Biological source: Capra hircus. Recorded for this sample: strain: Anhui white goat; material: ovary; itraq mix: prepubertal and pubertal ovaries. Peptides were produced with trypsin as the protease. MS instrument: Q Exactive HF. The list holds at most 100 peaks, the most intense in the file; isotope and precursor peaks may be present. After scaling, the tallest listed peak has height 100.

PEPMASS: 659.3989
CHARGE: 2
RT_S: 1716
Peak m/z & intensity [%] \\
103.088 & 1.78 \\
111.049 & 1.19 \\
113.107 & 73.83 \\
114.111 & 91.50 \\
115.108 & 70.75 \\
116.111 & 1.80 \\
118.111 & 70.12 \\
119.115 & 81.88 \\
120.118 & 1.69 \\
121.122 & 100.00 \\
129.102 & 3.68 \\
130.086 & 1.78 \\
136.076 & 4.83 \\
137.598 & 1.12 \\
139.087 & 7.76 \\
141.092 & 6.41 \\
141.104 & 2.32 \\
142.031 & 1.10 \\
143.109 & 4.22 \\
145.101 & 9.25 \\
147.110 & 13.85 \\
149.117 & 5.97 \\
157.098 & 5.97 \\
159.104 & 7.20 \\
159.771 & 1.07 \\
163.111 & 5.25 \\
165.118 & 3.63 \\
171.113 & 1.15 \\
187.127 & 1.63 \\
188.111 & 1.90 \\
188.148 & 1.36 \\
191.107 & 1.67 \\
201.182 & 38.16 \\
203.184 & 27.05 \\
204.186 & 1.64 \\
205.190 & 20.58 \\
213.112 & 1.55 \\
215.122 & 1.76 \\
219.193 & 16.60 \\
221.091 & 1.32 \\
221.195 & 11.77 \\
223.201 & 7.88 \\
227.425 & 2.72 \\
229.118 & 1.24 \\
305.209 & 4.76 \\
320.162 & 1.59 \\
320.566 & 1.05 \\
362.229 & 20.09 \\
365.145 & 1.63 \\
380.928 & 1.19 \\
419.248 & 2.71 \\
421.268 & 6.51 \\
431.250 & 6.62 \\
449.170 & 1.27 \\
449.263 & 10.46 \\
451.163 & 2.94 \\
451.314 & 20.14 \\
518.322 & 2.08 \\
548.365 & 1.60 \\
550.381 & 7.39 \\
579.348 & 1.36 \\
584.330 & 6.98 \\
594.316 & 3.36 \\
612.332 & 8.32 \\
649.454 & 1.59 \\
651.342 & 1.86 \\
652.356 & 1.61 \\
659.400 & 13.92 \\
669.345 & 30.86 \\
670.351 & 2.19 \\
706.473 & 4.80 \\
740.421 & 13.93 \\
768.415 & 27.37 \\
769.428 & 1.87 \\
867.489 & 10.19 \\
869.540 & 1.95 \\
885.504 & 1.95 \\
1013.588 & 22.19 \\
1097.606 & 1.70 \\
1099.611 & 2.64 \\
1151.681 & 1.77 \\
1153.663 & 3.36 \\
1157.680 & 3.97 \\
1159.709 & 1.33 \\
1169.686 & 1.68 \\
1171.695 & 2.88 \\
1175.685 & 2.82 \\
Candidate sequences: {"(itraq8)-GSYGVVK(itraq8)": "99%"}
PTMs: an iTRAQ 8-plex tag on the N-terminus and an iTRAQ 8-plex tag on K7; Formula: C46[13C]14H100N14[15N]2O16; Bonds covered: 6 of 6; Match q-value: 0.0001; Measured neutral mass: 1316.783 Da
Explained peaks: 113.107 tag reporter, 114.111 tag reporter, 115.108 tag reporter, 116.111 tag reporter, 118.111 tag reporter, 119.115 tag reporter, 120.118 tag reporter, 121.122 tag reporter, 136.076 imm(Y), 305.209 tag ion, 362.229 b1, 421.268 a2, 431.250 b2-H2O, 449.263 b2, 451.314 y1, 550.381 y2, 584.330 a3, 594.316 b3-H2O, 612.332 b3, 649.454 y3, 651.342 b4-H2O, 659.400 parent++, 669.345 b4, 670.351 b4 13C, 706.473 y4, 740.421 a5, 768.415 b5, 867.489 b6, 869.540 y5